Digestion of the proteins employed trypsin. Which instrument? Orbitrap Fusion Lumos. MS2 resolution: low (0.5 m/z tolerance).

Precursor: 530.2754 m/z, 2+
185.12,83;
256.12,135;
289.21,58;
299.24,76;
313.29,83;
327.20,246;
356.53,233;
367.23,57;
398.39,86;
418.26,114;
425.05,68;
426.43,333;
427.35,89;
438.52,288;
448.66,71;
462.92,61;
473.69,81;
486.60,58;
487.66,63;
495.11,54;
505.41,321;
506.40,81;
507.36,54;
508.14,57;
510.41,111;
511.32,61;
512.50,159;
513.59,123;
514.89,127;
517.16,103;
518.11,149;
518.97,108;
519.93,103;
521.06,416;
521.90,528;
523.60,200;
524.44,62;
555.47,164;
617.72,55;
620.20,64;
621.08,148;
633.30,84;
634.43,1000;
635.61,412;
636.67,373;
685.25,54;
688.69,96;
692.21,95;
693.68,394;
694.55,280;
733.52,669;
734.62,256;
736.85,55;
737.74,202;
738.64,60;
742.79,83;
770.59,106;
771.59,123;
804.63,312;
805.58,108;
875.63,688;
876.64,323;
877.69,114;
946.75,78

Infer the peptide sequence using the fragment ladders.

The uncharged mass of the precursor at m/z 530.2754 (2+) is 1058.536 Da.

y ladder, read from the C-terminal end, beginning with water plus a proton (19.018):
y2 289.21: +270.19 = perhaps N + R (order unknown)
y3 418.26: +129.05 = E
y4 505.41: +87.15 = S
y5 634.43: +129.02 = E
y6 733.52: +99.09 = V
y7 804.63: +71.11 = A
y8 875.63: +71.00 = A
y9 946.75: +71.12 = A
Whole peptide (MH+) minus the last y ion: 112.79 = L/I

b ions in order from the N-terminus, measured from a proton (1.007):
b2 185.12: +184.11 = perhaps A + L/I, or P + S (order unknown)
b 426.43: +241.31 = perhaps K/Q + L/I (order unknown)
b 555.47: +129.04 = E
b 771.59: +216.12 = perhaps C + L/I, or D + T, or E + S (order unknown)
MH+ less water exceeds the last b ion by 269.94, corresponding to perhaps N + R (order unknown)

These singly charged ions give only part of the sequence: LAAAVESE<270.19>. Any L could be I.

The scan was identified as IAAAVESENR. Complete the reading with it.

The gap of 270.19 is NR, calculated 270.144.
Its calculated mass is 1058.536 Da, and the precursor gives 1058.536.

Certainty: firm, 99%
Assigned peaks: b_2+ (185.12), y_2+ (289.21), y_6++ (367.23), a_5+ (398.39), y_3+ (418.26), b_5+ (426.43), b_5+ M+1 (427.35), y_8++ (438.52), y_4+ (505.41), y_4+ M+1 (506.40), prec-H2O++ (521.06), b_6+ (555.47), y_5+ (634.43), y_5+ M+1 (635.61), y_6+ (733.52), y_6+ M+1 (734.62), b_8+ (771.59), y_7+ (804.63), y_7+ M+1 (805.58), y_8+ (875.63), y_8+ M+1 (876.64), y_9+ (946.75)